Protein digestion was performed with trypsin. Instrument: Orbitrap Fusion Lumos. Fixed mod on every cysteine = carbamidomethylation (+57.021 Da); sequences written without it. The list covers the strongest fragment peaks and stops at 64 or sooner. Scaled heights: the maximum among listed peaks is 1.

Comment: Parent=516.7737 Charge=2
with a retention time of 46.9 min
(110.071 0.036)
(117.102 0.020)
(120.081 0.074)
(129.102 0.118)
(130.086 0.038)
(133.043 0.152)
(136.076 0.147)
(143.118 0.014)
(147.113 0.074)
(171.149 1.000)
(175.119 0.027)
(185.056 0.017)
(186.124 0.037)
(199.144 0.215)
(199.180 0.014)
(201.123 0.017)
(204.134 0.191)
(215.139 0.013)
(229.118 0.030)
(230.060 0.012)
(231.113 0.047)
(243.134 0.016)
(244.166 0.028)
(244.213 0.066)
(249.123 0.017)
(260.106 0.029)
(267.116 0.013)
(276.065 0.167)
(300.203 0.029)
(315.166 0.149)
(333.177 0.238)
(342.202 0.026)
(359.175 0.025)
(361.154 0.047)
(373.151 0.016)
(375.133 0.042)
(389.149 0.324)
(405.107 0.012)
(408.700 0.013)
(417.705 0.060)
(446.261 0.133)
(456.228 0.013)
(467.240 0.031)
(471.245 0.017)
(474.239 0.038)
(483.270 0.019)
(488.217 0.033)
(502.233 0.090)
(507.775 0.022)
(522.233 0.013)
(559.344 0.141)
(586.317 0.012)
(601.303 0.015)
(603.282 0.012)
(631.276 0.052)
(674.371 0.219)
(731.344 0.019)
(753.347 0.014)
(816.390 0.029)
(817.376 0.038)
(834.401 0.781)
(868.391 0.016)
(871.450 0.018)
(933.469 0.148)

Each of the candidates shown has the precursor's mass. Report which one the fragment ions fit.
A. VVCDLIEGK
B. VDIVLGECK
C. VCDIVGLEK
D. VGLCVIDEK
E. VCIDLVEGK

Candidate A, VVCDLIEGK. Ion matches (b and y): 12 for A, 3 for B, 7 for C, 3 for D and 8 for E.

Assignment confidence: 0.99
Explained peaks: 129.102 is y1-H2O, 130.086 is y1-NH3, 133.043 is immonium C(cam), 147.113 is y1, 171.149 is a2, 186.124 is y2-H2O, 199.144 is b2, 201.123 is DL-CO internal, 204.134 is y2, 215.139 is IE-CO internal, 229.118 is DL internal, 243.134 is IE internal, 260.106 is VC internal, 276.065 is CD internal, 315.166 is y3-H2O, 333.177 is y3, 342.202 is DLI internal, 359.175 is b3, 375.133 is VCD internal, 389.149 is CDL internal, 408.700 is y7-H2O++, 417.705 is y7++, 446.261 is y4, 467.240 is y8++, 471.245 is DLIE internal, 488.217 is VCDL internal, 502.233 is CDLI internal, 559.344 is y5, 674.371 is y6, 816.390 is y7-H2O, 817.376 is y7-NH3, 834.401 is y7, 933.469 is y8